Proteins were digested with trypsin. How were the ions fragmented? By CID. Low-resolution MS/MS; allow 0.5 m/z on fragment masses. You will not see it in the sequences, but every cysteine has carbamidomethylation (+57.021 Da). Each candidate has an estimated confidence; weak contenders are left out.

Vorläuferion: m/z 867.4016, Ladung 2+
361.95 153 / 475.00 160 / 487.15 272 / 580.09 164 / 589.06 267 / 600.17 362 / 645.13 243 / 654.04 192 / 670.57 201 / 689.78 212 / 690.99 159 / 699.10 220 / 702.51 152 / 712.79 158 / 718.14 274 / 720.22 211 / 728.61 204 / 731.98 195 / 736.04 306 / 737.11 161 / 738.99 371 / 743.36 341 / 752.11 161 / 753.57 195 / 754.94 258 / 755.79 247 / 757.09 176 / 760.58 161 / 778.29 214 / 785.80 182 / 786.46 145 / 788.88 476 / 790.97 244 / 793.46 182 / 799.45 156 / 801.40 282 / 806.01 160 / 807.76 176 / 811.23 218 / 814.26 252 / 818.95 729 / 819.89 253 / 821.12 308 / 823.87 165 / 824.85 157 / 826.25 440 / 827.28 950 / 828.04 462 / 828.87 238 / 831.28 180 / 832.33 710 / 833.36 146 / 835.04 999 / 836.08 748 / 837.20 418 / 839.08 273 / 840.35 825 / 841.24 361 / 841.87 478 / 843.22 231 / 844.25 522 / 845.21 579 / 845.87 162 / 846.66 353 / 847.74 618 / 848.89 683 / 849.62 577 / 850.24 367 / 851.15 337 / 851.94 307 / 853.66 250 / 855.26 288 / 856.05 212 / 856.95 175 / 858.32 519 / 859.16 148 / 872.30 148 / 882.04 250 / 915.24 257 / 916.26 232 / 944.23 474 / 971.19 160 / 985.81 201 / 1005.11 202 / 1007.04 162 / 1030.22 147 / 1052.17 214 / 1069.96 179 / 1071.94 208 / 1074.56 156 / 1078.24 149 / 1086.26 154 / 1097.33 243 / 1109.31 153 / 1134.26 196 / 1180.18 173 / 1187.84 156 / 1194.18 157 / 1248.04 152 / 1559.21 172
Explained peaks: 487.15 is y4, 600.17 is y5, 743.36 is y12²⁺, 801.40 is b6-H2O, 858.32 is p-H2O²⁺, 1134.26 is b9
First choice: TM[+15.9949]EMM[+15.9949]YTDVIQALR (prob. 40%) or TM[+15.9949]EM[+15.9949]MYTDVIQALR (prob. 35%) or TMEM[+15.9949]M[+15.9949]YTDVIQALR (prob. 15%)
Precursor neutral mass: 1732.789 Da